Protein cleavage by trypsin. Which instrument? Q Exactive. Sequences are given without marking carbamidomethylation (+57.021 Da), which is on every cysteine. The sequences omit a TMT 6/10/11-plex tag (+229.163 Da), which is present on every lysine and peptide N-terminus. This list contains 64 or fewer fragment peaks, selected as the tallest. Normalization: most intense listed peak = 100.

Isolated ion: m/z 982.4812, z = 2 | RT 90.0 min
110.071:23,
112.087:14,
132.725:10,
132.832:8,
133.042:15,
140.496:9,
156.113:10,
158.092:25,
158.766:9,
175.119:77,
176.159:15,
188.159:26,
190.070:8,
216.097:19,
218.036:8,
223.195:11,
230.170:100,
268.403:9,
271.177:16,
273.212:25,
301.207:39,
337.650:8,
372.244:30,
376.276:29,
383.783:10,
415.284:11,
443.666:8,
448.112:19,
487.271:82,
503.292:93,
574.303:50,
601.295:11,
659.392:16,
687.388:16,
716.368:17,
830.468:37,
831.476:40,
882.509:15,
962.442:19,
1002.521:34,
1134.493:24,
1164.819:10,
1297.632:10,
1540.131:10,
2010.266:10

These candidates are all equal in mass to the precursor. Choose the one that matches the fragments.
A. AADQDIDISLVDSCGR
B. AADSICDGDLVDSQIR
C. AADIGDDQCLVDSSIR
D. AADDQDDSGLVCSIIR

Option B: AADSICDGDLVDSQIR.

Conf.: near certain
Fragment assignments:
- y1, 175.12
- y4, 503.29
- y7, 830.47
- y9, 1002.52
- b1, 301.21
- b2, 372.24
- b3, 487.27
- b4, 574.30
- b5, 687.39
- b7, 962.44
- b9, 1134.49
- y1-17, 158.09
- y2-17, 271.18
- y5-17, 601.30
- a1, 273.21
- a5, 659.39
- SQ internal, 216.10
- CDGD internal, 448.11
- immonium R-17, 112.09
- immonium C(cam), 133.04
- cleaved tag, 230.17
- y7 isotope, 831.48